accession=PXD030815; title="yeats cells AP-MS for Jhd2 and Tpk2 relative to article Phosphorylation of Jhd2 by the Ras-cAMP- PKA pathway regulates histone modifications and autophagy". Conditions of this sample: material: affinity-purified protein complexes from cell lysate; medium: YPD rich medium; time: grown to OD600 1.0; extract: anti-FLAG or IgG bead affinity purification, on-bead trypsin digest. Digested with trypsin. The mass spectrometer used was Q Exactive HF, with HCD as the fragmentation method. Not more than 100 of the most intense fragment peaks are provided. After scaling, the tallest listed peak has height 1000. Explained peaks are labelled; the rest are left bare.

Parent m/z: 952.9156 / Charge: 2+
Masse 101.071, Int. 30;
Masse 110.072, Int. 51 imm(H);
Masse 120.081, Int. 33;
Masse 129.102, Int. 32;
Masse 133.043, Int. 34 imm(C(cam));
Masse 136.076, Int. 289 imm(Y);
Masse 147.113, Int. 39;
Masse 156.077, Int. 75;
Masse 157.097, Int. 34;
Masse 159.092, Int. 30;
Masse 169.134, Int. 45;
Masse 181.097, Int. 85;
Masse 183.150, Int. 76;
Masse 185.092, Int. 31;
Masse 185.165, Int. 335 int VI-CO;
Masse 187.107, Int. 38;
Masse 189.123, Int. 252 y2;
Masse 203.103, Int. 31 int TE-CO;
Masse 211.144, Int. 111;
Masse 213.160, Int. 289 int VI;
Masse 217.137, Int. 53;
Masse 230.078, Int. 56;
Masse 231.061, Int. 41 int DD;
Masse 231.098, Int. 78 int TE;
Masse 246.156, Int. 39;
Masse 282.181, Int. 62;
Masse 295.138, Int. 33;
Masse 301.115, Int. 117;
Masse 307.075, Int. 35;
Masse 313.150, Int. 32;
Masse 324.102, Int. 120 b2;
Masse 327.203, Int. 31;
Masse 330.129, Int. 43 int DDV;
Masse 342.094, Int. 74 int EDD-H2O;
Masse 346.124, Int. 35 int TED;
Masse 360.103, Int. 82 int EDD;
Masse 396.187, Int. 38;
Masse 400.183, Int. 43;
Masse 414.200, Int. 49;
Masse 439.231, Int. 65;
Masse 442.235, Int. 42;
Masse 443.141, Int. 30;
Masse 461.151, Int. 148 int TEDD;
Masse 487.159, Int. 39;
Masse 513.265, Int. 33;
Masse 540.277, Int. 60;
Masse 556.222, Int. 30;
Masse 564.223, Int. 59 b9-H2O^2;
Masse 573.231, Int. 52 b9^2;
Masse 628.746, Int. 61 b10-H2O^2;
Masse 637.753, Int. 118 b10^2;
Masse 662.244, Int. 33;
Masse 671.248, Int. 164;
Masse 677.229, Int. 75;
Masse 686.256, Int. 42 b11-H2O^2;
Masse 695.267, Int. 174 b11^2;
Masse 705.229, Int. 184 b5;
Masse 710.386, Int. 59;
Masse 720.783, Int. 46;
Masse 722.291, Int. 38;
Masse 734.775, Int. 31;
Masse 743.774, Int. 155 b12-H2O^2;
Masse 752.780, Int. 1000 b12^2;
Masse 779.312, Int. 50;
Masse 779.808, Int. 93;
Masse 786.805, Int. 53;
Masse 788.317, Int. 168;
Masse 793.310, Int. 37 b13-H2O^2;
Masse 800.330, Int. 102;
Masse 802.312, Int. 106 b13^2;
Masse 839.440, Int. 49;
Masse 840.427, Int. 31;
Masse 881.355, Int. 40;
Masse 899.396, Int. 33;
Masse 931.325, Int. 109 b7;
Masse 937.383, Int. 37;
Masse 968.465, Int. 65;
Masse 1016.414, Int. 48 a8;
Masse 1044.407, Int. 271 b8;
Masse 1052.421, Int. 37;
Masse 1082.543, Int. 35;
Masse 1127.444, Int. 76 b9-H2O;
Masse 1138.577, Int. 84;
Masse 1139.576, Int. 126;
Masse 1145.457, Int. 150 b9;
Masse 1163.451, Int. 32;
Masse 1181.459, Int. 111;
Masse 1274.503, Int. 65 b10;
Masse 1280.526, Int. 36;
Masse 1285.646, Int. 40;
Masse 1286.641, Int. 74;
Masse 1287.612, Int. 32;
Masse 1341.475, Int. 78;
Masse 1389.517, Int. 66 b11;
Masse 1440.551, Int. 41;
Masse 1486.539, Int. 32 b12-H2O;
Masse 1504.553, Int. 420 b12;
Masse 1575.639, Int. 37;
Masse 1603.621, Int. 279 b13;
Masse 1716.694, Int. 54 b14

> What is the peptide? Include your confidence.
YC[+57.0215]EDHPELTEDDVIVA
P(correct): 99%
Other possibilities: none close